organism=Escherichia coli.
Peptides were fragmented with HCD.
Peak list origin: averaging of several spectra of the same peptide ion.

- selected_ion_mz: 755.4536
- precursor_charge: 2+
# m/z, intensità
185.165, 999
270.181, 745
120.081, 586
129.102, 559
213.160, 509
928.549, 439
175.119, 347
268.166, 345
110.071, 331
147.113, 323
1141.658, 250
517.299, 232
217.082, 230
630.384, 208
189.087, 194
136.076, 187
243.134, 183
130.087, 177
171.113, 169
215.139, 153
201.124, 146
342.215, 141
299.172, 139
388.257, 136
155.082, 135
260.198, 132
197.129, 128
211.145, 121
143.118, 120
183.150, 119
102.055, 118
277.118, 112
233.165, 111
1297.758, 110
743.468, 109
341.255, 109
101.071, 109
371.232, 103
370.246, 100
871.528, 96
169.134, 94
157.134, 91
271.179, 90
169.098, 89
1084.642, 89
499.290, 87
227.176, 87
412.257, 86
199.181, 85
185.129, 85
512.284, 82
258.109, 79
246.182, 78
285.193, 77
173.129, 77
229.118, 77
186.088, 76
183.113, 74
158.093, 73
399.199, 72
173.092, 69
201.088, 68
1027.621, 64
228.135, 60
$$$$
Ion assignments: [(185.17, "a2"), (270.18, "b3"), (129.10, "y1-H2O"), (213.16, "b2"), (928.55, "y9"), (147.11, "y1"), (1141.66, "y12"), (517.30, "y4"), (630.38, "y5"), (243.13, "internal LE"), (130.09, "y1-NH3"), (171.11, "internal IG"), (215.14, "internal LE-CO"), (299.17, "internal GGAL"), (388.26, "y3"), (260.20, "y2"), (143.12, "internal IG-CO"), (102.06, "E immonium"), (1297.76, "y14"), (743.47, "y6"), (101.07, "Q immonium"), (371.23, "y3-NH3"), (370.25, "y3-H2O"), (871.53, "y8"), (157.13, "internal AL-CO"), (1084.64, "y11"), (499.29, "y4-H2O"), (227.18, "internal LL"), (199.18, "internal LL-CO"), (185.13, "internal AL"), (258.11, "internal EQ"), (186.09, "internal GGA"), (1027.62, "y10")]
Proposed sequence: VIGVGGVGGALLEQLK
ID confidence: 0.99
PTMs: none | Monoisotopic mass: 1508.8926 Da | Intensity explained: 61% | Cleavages seen: 13 of 15